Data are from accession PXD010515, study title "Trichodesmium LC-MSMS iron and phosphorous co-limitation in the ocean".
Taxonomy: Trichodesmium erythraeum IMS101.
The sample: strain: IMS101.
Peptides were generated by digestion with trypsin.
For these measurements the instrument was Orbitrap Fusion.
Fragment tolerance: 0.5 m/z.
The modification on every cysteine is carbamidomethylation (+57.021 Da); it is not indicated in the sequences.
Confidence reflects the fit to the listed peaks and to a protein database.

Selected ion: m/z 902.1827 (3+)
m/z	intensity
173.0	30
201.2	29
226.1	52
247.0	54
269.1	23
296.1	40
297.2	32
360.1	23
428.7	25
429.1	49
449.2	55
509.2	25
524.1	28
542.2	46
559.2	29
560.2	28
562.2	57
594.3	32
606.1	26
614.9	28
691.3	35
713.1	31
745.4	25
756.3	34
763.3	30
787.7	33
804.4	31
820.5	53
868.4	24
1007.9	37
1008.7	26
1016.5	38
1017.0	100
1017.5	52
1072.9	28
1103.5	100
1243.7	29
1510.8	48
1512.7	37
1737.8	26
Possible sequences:
  MDLSLIPAQPKPGLINVLIEITGGSK, probability 0.99
Modified residues: none; Elemental formula: C122H210N30O36S; Calculated monoisotopic mass: 2703.5245 Da; Precursor error: +0.7 ppm; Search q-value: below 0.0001; Protein: Inorganic pyrophosphatase (ppa, Q115M1); Position in protein: 1-26; Taxon: Trichodesmium erythraeum; Precursor neutral mass: 2703.526 Da
Labelled peaks: b(2) at 247.0, b(3) at 360.1, b(4)-18 at 429.1, y(5) at 449.2, y(10)^2 at 509.2, b(5)-18 at 542.2, y(6) at 562.2, y(7) at 691.3, y(15)^2 at 756.3, b(15)^2 at 787.7, y(8) at 804.4, y(16)^2 or y(24)^3 at 820.5, y(17)^2 at 868.4, b(19)^2 at 1007.9, y(20)^2 at 1017.0, y(21)^2 at 1072.9, y(12) at 1243.7, y(15) at 1510.8